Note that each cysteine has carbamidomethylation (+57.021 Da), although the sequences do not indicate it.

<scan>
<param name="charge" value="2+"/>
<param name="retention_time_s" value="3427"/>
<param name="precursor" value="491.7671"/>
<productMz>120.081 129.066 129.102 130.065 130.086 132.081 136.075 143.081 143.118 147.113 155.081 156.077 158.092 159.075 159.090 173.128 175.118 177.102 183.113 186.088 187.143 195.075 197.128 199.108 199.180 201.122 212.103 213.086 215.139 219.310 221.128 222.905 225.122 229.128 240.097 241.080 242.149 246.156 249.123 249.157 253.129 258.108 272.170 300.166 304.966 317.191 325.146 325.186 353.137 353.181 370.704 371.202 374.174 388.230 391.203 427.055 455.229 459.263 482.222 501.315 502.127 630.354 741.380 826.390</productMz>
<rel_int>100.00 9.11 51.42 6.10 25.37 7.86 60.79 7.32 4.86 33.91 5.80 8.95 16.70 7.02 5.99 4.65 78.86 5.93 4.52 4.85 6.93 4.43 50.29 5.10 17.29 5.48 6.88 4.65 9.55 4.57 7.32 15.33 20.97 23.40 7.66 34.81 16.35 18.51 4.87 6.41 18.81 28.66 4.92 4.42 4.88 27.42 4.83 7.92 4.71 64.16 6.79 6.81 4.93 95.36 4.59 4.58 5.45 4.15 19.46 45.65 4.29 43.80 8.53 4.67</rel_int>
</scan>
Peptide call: [Gln->pyro-Glu]-QLQEIAAAR (confidence 99%)
Chemical formula: C42H71N13O14; Monoisotopic mass: 981.5243 Da; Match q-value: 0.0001; Organism: Mus musculus; Residues whose order the peaks leave open: Q1-L2
What each peak is: [(175.118, "y1"), (246.156, "y2"), (317.191, "y3"), (388.230, "y4"), (501.315, "y5"), (630.354, "y6"), (225.122, "b2"), (353.181, "b3"), (482.222, "b4"), (158.092, "y1-NH3"), (229.128, "y2-NH3"), (300.166, "y3-NH3"), (371.202, "y4-NH3"), (741.380, "y7-NH3"), (370.704, "y7-H2O++"), (197.128, "a2"), (325.186, "a3"), (143.081, "int AA"), (240.097, "int QE-H2O"), (242.149, "int LQ"), (258.108, "int QE")]

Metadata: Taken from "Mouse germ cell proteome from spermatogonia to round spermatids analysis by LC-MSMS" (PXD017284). Sample from Mus musculus. Sample conditions: material: male germ cells; fraction: fraction 2. Protein digestion was performed with trypsin. Mass spectrometer: Q Exactive HF. Fragmentation method: HCD.